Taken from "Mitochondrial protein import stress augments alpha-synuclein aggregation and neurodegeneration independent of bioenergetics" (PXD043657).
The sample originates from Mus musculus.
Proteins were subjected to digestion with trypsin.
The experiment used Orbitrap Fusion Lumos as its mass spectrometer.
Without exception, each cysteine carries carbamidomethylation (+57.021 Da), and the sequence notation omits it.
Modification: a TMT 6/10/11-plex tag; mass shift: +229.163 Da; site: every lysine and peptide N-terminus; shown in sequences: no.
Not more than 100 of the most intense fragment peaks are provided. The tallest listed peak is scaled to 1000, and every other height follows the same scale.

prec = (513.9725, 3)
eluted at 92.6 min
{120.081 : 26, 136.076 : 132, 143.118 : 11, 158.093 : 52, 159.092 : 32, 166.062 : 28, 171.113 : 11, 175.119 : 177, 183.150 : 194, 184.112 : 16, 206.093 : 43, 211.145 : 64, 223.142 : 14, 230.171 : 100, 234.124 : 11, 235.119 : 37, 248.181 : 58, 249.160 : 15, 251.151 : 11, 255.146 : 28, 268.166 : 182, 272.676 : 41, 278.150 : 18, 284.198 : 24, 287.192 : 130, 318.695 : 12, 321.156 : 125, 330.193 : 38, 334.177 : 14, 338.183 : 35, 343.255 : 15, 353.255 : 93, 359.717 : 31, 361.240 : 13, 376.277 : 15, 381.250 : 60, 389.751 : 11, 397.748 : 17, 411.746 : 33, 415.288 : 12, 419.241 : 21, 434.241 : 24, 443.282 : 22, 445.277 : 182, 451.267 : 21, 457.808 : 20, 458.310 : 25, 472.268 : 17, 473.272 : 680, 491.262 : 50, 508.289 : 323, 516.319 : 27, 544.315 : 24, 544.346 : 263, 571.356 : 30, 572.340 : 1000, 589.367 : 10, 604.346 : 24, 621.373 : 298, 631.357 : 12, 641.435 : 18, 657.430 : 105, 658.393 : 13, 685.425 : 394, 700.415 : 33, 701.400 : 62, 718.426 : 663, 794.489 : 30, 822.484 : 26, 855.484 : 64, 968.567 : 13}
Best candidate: GWVIHPLGLYR [very high, 99%]
Modifications: only the fixed ones | Molecular formula: C72[13C]4H115N18[15N]O15 | Calculated mass: 1538.8925 Da | Error: +2.1 ppm | Intensity explained: 88% | Cleavages seen: 10 of 10 | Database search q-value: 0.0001 | Protein match: Band 3 anion transport protein (Slc4a1, P04919) | Order taken from the database: none
Assigned peaks: 175.119 [y(1)], 338.183 [y(2)], 451.267 [y(3)], 508.289 [y(4)], 621.373 [y(5)], 718.426 [y(6)], 359.717 [y(6)^2], 855.484 [y(7)], 968.567 [y(8)], 287.192 [b(1)], 473.272 [b(2)], 572.340 [b(3)], 685.425 [b(4)], 822.484 [b(5)], 411.746 [b(5)^2], 158.093 [y(1)-17], 321.156 [y(2)-17], 434.241 [y(3)-17], 491.262 [y(4)-17], 604.346 [y(5)-17], 701.400 [y(6)-17], 445.277 [a(2)], 544.346 [a(3)], 657.430 [a(4)], 794.489 [a(5)], 143.118 [int LG-28], 171.113 [int LG], 183.150 [int PL-28], 211.145 [int PL], 235.119 [int HP], 251.151 [int IH], 268.166 [int PLG], 284.198 [int LGL], 334.177 [int GLY], 381.250 [int PLGL], 544.315 [int PLGLY], 136.076 [Imm-Y], 159.092 [Imm-W], 230.171 [whole tag]